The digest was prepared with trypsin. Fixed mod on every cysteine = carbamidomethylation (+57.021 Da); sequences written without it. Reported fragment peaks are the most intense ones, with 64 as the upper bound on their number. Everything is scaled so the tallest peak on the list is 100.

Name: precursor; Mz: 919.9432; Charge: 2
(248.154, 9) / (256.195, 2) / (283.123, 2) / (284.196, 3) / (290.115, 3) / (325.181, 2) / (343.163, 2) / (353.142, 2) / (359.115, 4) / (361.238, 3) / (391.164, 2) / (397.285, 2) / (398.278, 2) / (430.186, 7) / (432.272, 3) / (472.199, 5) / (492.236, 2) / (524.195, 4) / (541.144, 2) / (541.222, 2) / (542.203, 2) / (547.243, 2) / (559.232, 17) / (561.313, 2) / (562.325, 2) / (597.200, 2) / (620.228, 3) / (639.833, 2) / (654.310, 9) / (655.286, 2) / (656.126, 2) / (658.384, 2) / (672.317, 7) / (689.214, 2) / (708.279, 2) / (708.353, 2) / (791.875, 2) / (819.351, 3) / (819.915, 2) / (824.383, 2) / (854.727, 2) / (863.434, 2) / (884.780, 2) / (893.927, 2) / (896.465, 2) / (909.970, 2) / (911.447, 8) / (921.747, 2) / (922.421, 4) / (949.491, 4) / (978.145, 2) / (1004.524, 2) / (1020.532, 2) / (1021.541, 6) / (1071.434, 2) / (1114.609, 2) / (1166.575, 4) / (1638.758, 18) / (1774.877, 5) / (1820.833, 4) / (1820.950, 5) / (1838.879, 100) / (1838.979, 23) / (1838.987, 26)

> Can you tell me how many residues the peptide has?
It contains 16 residues.

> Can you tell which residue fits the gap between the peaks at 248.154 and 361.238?
Observed 113.084, residue mass 113.084, matched to leucine or isoleucine (L/I).

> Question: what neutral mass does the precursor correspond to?
1837.872 Da [(m/z − 1.00728) × 2].

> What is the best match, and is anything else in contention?
1. SINDEIM[Oxidation]AQIM[Oxidation]EAITK (prob. 99%)

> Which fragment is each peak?
248.154,y2
359.115,internal NDE
361.238,y3
430.186,b4
432.272,y4
472.199,internal INDE
541.222,b5-H2O
542.203,b5-NH3
559.232,b5
561.313,y5
654.310,b6-H2O
655.286,b6-NH3
672.317,b6
708.353,y6
819.351,b7
949.491,y8
1020.532,y9
1638.758,y14
1838.879,precursor

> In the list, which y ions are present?
y2, y3, y4, y5, y6, y8, y9 and y14.

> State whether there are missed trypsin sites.
Zero missed sites.

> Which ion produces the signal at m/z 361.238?
m/z 361.238 is y3: the last 3 residues (ITK), charge 1+.